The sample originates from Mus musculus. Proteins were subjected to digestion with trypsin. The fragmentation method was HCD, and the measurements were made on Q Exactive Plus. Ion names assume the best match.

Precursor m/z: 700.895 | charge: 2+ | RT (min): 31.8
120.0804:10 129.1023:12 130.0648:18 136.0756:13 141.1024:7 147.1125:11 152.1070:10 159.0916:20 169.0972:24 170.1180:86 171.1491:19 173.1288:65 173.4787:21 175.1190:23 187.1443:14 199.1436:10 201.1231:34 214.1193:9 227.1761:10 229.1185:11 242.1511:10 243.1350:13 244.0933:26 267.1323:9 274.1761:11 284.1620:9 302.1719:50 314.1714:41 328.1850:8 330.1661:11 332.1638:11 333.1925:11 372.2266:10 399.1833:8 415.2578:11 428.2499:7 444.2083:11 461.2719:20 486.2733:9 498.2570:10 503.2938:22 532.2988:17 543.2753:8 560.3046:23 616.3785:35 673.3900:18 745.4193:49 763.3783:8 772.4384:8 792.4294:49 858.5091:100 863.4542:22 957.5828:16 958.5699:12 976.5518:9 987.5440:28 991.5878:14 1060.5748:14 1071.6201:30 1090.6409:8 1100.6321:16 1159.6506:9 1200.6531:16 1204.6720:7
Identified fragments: y(1) +R (175.12), y(3) +NK[+86.0368] (503.29), y(4) +I (616.38), y(5) +E (745.42), y(6) +L (858.51), y(7) +V (957.58), y(8) +N (1071.62), y(9) +E (1200.65), b(2) +SL (201.12), b(3) +E (330.17), b(4) +N (444.21), b(5) +V (543.28), y(2)-NH3 (372.23), y(3)-NH3 (486.27), a(2) (173.13), a(3) (302.17)
Sequence: SLENVLEINK[+86.0368]R, 0.90
PTMs: hydroxyisobutyrylation on K10
Calculated monoisotopic mass: 1399.7671 Da
From protein: Disks large homolog 4 (Dlg4, Q62108)
Taxon: Mus musculus
Residues whose order the peaks leave open: S1-L2, N9-K10